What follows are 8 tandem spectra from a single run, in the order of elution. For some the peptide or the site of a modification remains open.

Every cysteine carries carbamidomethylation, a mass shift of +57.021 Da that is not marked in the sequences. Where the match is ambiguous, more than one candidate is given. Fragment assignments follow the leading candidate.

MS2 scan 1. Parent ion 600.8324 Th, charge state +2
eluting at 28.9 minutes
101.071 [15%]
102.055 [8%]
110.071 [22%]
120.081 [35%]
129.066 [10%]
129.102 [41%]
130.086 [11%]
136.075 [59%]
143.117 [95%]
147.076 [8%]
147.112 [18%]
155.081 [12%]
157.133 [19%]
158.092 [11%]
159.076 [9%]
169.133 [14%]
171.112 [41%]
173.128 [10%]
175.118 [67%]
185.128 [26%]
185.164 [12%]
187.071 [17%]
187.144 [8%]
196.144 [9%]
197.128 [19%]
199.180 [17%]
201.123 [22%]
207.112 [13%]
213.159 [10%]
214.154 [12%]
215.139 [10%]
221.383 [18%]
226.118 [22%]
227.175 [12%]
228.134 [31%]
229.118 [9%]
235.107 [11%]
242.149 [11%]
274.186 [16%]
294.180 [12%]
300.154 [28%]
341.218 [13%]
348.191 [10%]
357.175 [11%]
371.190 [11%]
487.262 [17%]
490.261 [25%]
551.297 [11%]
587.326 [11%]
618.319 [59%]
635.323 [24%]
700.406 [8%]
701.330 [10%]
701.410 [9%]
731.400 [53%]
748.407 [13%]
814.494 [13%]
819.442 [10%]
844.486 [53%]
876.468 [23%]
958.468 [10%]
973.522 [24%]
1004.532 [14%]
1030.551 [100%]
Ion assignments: y1 (175.118), y2 (274.186), y4 (490.261), y5 (618.319), y6 (731.400), y7 (844.486), y8 (973.522), y9 (1030.551), b2 (171.112), b3 (228.134), b4 (357.175), y1-NH3 (158.092), a2 (143.117), internal GE-CO (159.076), internal GE (187.071), internal LI-CO (199.180), internal Q(deam)V-CO (201.123), internal IQ-CO (214.154), internal LI (227.175), internal Q(deam)V (229.118), internal IQ (242.149), internal GEL (300.154), imm Q (101.071), imm E (102.055)
Proposed peptide: AVGELIQSQ(deam)VR (probable, 95%)
Precursor error: -0.6 ppm

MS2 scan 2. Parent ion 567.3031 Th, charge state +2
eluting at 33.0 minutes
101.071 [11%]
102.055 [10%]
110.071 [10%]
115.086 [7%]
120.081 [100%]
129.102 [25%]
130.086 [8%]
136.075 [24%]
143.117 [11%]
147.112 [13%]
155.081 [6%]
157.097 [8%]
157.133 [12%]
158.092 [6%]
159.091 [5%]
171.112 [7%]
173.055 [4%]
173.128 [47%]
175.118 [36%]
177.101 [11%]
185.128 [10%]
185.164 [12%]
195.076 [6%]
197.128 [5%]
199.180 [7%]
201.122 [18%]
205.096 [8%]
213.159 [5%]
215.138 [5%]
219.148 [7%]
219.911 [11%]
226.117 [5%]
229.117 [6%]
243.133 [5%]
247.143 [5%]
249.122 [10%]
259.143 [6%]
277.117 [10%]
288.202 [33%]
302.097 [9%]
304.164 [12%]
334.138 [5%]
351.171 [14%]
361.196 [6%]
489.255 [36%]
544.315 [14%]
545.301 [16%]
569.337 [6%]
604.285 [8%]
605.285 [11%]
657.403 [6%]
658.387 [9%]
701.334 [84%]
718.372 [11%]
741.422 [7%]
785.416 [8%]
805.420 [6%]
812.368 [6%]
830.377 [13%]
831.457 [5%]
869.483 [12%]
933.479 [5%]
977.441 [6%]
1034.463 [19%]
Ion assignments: y1 (175.118), y2 (288.202), y5 (545.301), y6 (658.387), y7 (805.420), y8 (933.479), b2 (201.122), y1-NH3 (158.092), y7-CH4SO (741.422), y8-CH4SO (869.483), a2 (173.128), imm Q (101.071)
Proposed peptide: SIQM(ox)IAAN(deam)LR (probable, 95%)
Precursor error: +0.5 ppm

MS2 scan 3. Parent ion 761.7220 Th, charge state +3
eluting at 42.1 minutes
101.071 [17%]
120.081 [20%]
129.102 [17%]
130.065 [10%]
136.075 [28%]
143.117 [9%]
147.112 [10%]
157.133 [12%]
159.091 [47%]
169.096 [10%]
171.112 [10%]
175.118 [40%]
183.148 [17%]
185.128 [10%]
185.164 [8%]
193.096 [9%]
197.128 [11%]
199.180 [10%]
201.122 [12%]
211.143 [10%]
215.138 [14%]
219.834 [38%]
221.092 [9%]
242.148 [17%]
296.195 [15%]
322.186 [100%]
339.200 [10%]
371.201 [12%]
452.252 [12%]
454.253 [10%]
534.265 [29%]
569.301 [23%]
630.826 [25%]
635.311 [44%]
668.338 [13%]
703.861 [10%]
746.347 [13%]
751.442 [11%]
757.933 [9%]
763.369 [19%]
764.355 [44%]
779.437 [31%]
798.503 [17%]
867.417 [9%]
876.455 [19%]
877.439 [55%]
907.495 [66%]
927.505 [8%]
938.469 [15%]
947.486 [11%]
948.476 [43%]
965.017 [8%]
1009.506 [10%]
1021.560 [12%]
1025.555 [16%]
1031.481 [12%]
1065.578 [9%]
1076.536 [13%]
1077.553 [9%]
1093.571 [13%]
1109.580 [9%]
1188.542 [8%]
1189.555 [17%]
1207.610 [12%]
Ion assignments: y1 (175.118), y2 (322.186), y4 (534.265), y5 (635.311), y6 (764.355), y7 (877.439), y8 (948.476), y9 (1076.536), b3 (371.201), b5 (569.301), b7 (779.437), b8 (907.495), b8^2 (454.253), b9 (1093.571), b10 (1207.610), b11^2 (668.338), b12^2 (703.861), y6-H2O (746.347), a7 (751.442), a9 (1065.578), internal AI-CO (157.133), internal PL-CO (183.148), internal AI (185.128), internal PL (211.143), internal LQ (242.148), internal PLQ (339.200), imm Q (101.071), imm F (120.081), imm W (159.091)
Proposed peptide: VDRPTPLQWNQAIQ(deam)TPDFR (confident, 98%)
Precursor error: -0.1 ppm

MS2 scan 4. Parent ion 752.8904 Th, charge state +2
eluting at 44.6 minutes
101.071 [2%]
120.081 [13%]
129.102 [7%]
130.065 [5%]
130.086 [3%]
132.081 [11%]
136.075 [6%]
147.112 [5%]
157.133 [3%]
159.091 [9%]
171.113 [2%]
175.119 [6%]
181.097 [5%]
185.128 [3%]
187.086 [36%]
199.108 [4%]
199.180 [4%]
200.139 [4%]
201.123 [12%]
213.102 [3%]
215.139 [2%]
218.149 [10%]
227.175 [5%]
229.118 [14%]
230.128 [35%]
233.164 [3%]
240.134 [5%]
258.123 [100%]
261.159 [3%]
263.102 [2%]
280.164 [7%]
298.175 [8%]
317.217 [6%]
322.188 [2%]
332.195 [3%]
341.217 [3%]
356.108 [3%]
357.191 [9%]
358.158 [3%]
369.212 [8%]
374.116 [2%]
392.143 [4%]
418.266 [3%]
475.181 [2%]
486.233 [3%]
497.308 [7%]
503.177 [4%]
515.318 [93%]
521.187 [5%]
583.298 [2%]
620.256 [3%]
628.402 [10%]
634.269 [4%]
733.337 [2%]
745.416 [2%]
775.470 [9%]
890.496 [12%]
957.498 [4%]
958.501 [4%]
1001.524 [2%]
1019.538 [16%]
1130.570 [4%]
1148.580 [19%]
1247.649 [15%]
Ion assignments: none made
Proposed peptide: unassigned

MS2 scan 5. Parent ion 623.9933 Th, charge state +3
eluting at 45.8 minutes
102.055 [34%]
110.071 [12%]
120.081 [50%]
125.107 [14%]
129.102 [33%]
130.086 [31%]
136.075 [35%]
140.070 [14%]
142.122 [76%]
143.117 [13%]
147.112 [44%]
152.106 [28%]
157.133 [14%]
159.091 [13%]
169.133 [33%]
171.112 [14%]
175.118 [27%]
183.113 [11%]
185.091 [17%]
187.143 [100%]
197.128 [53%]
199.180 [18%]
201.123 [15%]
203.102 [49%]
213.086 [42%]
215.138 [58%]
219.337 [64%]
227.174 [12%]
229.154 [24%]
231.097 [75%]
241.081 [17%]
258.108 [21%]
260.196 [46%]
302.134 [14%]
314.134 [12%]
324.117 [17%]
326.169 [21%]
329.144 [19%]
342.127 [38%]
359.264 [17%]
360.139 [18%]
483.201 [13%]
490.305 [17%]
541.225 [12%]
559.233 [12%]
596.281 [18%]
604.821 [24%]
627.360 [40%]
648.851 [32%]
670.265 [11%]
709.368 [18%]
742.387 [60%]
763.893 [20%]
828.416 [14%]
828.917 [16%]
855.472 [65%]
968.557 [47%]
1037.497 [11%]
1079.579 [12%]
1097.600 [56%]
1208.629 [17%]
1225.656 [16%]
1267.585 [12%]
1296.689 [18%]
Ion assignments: none made
Proposed peptide: none found

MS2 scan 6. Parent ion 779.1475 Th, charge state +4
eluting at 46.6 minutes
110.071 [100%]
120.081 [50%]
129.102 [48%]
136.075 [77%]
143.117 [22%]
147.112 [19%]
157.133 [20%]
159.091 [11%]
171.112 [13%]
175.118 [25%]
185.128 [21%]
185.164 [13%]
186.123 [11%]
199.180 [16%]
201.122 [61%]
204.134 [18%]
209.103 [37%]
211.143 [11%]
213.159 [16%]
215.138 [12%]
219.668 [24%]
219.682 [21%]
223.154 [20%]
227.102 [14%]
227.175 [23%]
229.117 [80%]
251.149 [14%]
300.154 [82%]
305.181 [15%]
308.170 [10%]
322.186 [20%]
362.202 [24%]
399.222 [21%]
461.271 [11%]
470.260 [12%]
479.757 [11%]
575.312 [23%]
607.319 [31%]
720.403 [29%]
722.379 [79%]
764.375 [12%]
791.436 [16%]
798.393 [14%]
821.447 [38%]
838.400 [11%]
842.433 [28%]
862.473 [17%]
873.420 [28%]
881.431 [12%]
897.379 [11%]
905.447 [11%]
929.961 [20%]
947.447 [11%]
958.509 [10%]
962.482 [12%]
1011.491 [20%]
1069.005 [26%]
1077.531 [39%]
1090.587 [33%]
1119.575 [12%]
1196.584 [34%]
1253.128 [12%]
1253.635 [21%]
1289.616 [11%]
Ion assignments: y1 (147.112), y2 (204.134), y3 (305.181), y4 (362.202), y5 (461.271), y6 (575.312), y7 (722.379), y8 (821.447), y9 (958.509), y9^2 (479.757), y12 (1289.616), y17^2 (873.420), y18^2 (929.961), y19^2 (1011.491), y20^2 (1069.005), y23^2 (1196.584), y24^2 (1253.128), y25^3 (881.431), b2 (229.117), b3 (300.154), b4 (399.222), b5 (470.260), b6 (607.319), b7 (720.403), b8 (791.436), b9 (862.473), b11 (1090.587), b21^2 (1077.531), b22^3 (764.375), y1-H2O (129.102), y2-H2O (186.123), a2 (201.122), internal AV-CO (143.117), internal LA-CO (157.133), internal AV (171.112), internal LA (185.128), internal AH (209.103), internal HI-CO (223.154), internal HI (251.149), internal VAH (308.170), internal AHI (322.186), imm H (110.071), imm F (120.081), imm Y (136.075), y24^2 13C (1253.635)
Proposed peptide: DLAVAHIAALDYLAGGRDMAEHVFNVGTGK isolated at M+2 (confident, 99%)

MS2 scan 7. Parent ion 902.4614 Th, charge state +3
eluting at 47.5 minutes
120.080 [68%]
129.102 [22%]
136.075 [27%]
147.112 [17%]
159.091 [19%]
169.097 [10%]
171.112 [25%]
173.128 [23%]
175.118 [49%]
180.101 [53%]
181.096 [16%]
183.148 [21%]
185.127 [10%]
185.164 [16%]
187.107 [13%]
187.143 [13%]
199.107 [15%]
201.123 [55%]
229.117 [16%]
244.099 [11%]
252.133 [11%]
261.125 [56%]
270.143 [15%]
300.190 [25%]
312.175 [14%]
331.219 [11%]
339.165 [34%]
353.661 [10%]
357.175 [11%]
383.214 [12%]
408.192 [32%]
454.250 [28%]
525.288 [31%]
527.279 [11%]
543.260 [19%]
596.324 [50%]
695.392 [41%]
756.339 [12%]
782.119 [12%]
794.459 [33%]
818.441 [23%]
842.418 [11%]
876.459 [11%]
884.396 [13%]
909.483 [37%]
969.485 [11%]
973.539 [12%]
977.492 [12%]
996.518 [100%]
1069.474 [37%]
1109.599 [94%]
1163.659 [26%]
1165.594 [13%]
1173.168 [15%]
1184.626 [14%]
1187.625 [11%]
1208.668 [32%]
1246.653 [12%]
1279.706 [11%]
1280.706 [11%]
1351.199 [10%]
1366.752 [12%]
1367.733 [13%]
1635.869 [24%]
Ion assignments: y1 (175.118), y2 (312.175), y3 (383.214), y4 (454.250), y5 (525.288), y6 (596.324), y7 (695.392), y8 (794.459), y9 (909.483), y10 (996.518), y11 (1109.599), y12 (1208.668), y13 (1279.706), y17 (1635.869), y17^2 (818.441), b2 (261.125), b3 (408.192), b6 (756.339), b8 (884.396), b11 (1069.474), internal AP (169.097), internal AV (171.112), internal LS-CO (173.128), internal PT-H2O (181.096), internal PT (199.107), internal LS (201.123), internal APT-H2O (252.133), internal APT (270.143), internal VLS (300.190), internal PTAS (357.175), internal PTASAV (527.279), imm F (120.080), imm Y (136.075), y13 13C (1280.706)
Proposed peptide: LM(ox)FYGQGAGGAPTASAVLSDVVAAAAHR isolated at M+1 (confident, 99%)

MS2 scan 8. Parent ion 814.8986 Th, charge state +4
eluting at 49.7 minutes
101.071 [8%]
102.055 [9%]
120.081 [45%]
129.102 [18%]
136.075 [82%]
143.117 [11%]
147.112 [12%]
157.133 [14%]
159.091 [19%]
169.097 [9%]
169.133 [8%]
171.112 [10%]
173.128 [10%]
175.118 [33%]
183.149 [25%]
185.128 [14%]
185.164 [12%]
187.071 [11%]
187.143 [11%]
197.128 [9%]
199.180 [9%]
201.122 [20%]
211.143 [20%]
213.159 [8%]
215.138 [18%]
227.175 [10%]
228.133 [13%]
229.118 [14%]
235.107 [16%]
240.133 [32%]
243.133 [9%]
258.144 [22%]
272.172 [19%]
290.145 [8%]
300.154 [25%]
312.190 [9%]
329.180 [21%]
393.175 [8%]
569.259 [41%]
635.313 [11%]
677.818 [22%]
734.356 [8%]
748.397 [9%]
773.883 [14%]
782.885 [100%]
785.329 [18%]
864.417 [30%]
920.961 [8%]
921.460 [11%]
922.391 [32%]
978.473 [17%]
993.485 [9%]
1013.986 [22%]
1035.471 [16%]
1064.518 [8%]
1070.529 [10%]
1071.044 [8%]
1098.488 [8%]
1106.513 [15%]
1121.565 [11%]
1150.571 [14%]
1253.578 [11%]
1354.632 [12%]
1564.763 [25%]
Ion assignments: y1 (175.118), y2 (272.172), y4 (569.259), y6 (785.329), y6^2 (393.175), y7 (922.391), y8 (1035.471), y9 (1106.513), y10 (1253.578), y11 (1354.632), y11^2 (677.818), y12^2 (734.356), y13 (1564.763), y13^2 (782.885), y14^2 (864.417), y15^2 (920.961), y16^2 (978.473), y17^2 (1013.986), y18^2 (1070.529), b3 (258.144), b4 (329.180), y13-H2O^2 (773.883), b3-H2O (240.133), b11-H2O (1098.488), internal LA-CO (157.133), internal SL-CO (173.128), internal PI-CO (183.149), internal LA (185.128), internal AD (187.071), internal TI-CO (187.143), internal TI-H2O (197.128), internal SL (201.122), internal PI (211.143), internal TI (215.138), internal DL (229.118), internal AY (235.107), internal IAD (300.154), internal PIT (312.190), imm F (120.081), imm Y (136.075), y15^2 13C (921.460)
Proposed peptide: GSLAMSAYAYTIADLYPITFALHTDHCPR isolated at M+1 (confident, 99%)

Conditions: The sample: organism: Homo sapiens; material: ancient dental calculus; protein fraction: insoluble (GuHCl). Digestion enzyme: trypsin.